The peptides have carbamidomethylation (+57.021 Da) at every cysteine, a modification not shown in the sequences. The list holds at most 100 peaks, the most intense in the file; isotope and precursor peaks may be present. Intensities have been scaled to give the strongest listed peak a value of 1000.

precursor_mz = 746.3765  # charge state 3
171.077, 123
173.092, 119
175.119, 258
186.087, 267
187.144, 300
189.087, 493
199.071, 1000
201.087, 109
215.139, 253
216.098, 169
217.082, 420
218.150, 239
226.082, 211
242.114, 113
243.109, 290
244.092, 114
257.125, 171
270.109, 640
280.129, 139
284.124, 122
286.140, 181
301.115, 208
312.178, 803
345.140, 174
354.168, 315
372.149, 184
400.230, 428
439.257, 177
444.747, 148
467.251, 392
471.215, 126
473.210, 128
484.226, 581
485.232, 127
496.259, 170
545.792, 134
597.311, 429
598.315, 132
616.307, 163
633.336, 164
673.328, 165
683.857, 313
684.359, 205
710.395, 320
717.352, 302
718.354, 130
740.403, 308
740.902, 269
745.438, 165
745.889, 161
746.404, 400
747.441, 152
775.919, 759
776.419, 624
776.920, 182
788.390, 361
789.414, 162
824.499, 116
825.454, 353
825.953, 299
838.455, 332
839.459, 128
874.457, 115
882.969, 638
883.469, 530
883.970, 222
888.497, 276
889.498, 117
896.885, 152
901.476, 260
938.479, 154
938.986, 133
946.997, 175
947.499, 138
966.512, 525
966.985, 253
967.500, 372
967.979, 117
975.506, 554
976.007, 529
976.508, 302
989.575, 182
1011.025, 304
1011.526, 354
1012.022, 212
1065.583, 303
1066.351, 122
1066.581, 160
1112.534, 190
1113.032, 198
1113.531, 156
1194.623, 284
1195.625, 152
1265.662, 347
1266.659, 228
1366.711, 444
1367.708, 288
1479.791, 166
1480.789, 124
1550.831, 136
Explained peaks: 173.092 [TA internal], 175.119 [y(1)], 186.087 [GQ internal], 187.144 [LT-CO internal], 189.087 [a(2)], 199.071 [b(2)-H2O], 201.087 [AE internal], 215.139 [LT internal], 216.098 [QD-CO internal], 217.082 [b(2)], 244.092 [QD internal], 257.125 [QQ internal], 270.109 [b(3)-H2O], 286.140 [DVA internal], 301.115 [GQD internal], 312.178 [y(2)], 345.140 [b(4)], 372.149 [AGQD internal], 484.226 [y(4)], 485.232 [y(4) isotope], 597.311 [y(5)], 598.315 [y(5) isotope], 633.336 [y(11)++], 683.857 [y(12)++], 684.359 [y(12)++ isotope], 710.395 [y(6)], 740.403 [y(13)++], 740.902 [y(13)++ isotope], 775.919 [y(14)++], 776.419 [y(14)++ isotope], 776.920 [y(14)++ 2nd isotope], 825.454 [y(15)++], 825.953 [y(15)++ isotope], 838.455 [y(7)], 839.459 [y(7) isotope], 874.457 [y(16)-NH3++], 882.969 [y(16)++], 883.469 [y(16)++ isotope], 883.970 [y(16)++ 2nd isotope], 938.479 [y(17)-NH3++], 938.986 [y(17)-NH3++ isotope], 946.997 [y(17)++], 947.499 [y(17)++ isotope], 966.512 [y(8)], 966.985 [y(18)-NH3++], 975.506 [y(18)++], 976.007 [y(18)++ isotope], 976.508 [y(18)++ 2nd isotope], 1011.025 [y(19)++], 1011.526 [y(19)++ isotope], 1012.022 [y(19)++ 2nd isotope], 1065.583 [y(9)], 1066.581 [y(9) isotope], 1194.623 [y(10)], 1195.625 [y(10) isotope], 1265.662 [y(11)], 1266.659 [y(11) isotope], 1366.711 [y(12)], 1367.708 [y(12) isotope], 1479.791 [y(13)], 1480.789 [y(13) isotope], 1550.831 [y(14)]
Proposed peptide: N[Deamidated]TAGQDVALTAEVQQLLGDHR
ID confidence: probable, 95%
Elemental formula: C93H153N29O35; Calculated monoisotopic mass: 2236.1084 Da; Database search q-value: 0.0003

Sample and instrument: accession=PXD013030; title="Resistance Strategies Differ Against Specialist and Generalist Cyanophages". The digesting enzyme was trypsin. MS instrument: Q Exactive | fragmentation: HCD.